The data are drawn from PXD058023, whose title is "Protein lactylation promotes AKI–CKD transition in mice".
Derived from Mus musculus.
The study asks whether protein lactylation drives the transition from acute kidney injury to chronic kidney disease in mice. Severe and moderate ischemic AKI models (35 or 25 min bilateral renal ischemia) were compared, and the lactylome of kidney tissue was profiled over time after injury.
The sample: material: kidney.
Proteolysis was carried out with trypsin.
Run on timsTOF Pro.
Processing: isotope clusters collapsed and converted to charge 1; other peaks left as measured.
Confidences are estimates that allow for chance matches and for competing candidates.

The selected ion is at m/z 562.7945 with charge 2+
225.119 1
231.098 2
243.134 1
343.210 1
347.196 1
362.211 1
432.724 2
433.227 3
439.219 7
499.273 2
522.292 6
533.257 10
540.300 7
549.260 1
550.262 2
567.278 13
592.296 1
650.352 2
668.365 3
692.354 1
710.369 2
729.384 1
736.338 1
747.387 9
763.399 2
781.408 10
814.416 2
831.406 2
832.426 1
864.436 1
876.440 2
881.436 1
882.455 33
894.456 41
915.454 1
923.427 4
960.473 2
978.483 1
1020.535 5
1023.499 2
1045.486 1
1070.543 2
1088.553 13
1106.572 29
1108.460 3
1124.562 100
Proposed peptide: ELTK[hydroxyisobutyryl]QYEK (strong, 90%)
Formula: C50H81N11O18 | Calculated mass: 1123.5761 Da | Error: -1.5 ppm | Backbone bonds with an ion: 5 of 7 | Protein: 26S proteasome regulatory subunit 10B (Psmc6, P62334) | Residues: 35-42 | Protein's organism: Mus musculus | Measured neutral mass: 1123.574 Da | Residues whose order the peaks leave open: E1-L2, Y6-E7
What each peak is: {"b2": 243.134, "y6-H2O++": 432.724, "y3": 439.219, "b4-H2O": 540.300, "y4-H2O": 549.260, "y4": 567.278, "b5-H2O": 668.365, "y5-H2O": 763.399, "y5": 781.408, "y6": 882.455, "b7-H2O": 960.473, "b7": 978.483}